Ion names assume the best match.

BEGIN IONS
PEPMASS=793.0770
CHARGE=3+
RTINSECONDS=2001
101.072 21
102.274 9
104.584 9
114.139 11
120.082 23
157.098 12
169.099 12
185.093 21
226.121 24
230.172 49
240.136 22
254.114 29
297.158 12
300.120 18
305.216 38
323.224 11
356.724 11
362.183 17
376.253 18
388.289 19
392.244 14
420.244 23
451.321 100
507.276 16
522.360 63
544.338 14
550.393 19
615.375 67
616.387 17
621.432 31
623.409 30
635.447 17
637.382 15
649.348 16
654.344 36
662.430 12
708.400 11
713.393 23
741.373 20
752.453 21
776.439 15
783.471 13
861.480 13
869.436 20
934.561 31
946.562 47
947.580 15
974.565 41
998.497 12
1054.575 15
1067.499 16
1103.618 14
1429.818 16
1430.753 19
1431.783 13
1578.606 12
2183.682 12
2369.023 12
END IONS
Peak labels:
| m/z | ion |
|---|---|
| 451.321 | y1+ |
| 522.360 | y2+ |
| 305.216 | intact tag |
| 654.344 | b3+ |
| 934.561 | y6+ |
| 120.082 | imm F |
| 420.244 | b1+ |
| 101.072 | imm Q |
| 741.373 | b4+ |
| 869.436 | b5+ |
| 300.120 | PSD internal |
| 635.447 | y3+ |
| 1067.499 | b7-H2O+ |
| 507.276 | b2+ |
| 392.244 | a1+ |
Peptide call: [TMTpro]-DSFSQESSPSSPSDLAK[TMTpro] (0.99)
PTMs: a TMTpro tag on the N-terminus and a TMTpro tag on K17
Formula: C89[13C]14H163N21[15N]4O38
Monoisotopic mass: 2376.1942 Da
Precursor mass error: +6.3 ppm
Explained intensity: 35%
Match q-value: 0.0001
Measured neutral mass: 2376.209 Da
Order not fixed by the main ion series: E6-S11, P12-D14
Apparently also in the isolation window: [TMTpro]-DREVGIPPEQSLETAK[TMTpro], 3+, precursor 793.11. Ions: y3+ 623.409, y4+ 752.453, b5+ 861.480, b6+ 974.565

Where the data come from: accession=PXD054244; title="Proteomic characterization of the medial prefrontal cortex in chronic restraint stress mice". The biological source of the sample is Mus musculus. Sample details: material: medial prefrontal cortex. Protease for the digest: trypsin. Acquired on Orbitrap Fusion Lumos.